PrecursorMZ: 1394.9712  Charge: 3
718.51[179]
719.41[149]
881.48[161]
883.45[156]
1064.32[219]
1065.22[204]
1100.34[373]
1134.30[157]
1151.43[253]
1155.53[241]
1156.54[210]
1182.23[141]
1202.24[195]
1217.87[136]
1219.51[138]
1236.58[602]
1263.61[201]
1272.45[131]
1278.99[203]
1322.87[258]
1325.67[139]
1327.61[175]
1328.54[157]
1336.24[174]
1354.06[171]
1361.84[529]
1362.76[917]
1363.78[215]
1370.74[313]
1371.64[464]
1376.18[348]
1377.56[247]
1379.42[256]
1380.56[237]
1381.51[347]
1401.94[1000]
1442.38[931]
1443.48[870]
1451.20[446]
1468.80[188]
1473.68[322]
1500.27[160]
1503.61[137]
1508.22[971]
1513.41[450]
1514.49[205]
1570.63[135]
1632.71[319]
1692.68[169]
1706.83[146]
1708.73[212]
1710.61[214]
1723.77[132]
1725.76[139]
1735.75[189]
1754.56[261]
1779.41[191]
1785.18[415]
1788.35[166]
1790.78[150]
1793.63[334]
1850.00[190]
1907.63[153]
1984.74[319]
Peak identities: 1100.34 = y19^2, 1182.23 = y10, 1263.61 = b12-18 or y23-18^2, 1272.45 = y23^2, 1278.99 = b25^2, 1322.87 = y24^2, 1371.64 = b27^2, 1401.94 = y26^2, 1442.38 = y12, 1443.48 = y12 iso1, 1508.22 = y28^2, 1513.41 = y13, 1514.49 = y13 iso1, 1692.68 = b17-18, 1754.56 = y32^2, 1785.18 = b35^2, 1850.00 = b36^2, 1984.74 = y37^2
What it could be:
- LTDSGAMDYTIIVSATASDAAPLQ(+0.98)YLAPYSGC(+45.99)AM(+15.99)GEYFR	very weak, 30%
- LTDSGAMDYTIIVSATASDAAPLQYLAPYSGC(+45.99)AM(+15.99)GEYFR at M+1	very weak, 5%
- none of these	moderate, 65%
Neutral mass: 4181.892 Da

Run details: The analysed material came from Bemisia tabaci. Recorded for this sample: material: whole adult insects; medium: cotton seedlings. Proteins were proteolysed with trypsin. Instrument of acquisition: LTQ Orbitrap Velos. Low-resolution MS/MS; allow 0.5 m/z on fragment masses.